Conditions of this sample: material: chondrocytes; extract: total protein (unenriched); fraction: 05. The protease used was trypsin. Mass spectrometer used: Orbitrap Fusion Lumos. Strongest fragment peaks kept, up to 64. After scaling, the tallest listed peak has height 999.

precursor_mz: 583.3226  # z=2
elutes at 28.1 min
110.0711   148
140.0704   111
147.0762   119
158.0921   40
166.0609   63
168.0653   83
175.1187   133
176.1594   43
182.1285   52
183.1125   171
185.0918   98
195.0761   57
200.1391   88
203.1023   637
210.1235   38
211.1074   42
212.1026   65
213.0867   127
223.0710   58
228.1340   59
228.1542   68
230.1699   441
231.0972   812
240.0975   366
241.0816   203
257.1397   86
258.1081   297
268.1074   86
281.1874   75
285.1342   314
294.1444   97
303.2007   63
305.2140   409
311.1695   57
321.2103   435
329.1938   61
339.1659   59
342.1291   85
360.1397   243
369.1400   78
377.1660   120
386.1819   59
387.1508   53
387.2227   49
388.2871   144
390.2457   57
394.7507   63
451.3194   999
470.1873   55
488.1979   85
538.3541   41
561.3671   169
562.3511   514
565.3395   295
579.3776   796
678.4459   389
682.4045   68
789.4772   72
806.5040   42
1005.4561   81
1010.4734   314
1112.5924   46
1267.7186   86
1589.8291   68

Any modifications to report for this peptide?
Yes, the peptide carries a TMTpro tag on K7.

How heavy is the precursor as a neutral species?
A neutral mass of 1164.631 Da follows from (m/z − 1.00728) × 2.

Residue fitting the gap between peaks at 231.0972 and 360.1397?
They sit 129.0425 apart, and that matches glutamate (E) (residue mass 129.0426).

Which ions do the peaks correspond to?
mz,ion
451.3194,y1 +K[TMTpro]
579.3776,y2 +Q
678.4459,y3 +V
806.5040,y4 +Q
231.0972,b2 +TE
360.1397,b3 +E
488.1979,b4 +Q
561.3671,y2-H2O
562.3511,y2-NH3
789.4772,y4-NH3
213.0867,b2-H2O
342.1291,b3-H2O
470.1873,b4-H2O
203.1023,a2
200.1391,internal QV-CO
228.1340,internal QV
240.0975,internal EQ-H2O
258.1081,internal EQ
369.1400,internal EEQ-H2O
387.1508,internal EEQ
305.2140,cleaved tag

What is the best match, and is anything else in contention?
TEEQVQK[TMTpro] [99%]

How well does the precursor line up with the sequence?
Theoretical m/z 583.3228; mass error -0.4 ppm.

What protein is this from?
Chromodomain-helicase-DNA-binding protein 7 (Chd7, A2AJK6), residues 1161 to 1167; the same sequence is also encoded elsewhere (other genes: 2).

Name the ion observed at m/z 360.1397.
m/z 360.1397: b3, the first 3 residues (TEE), charge 1+.

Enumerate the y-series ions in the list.
y1, y2, y3 and y4.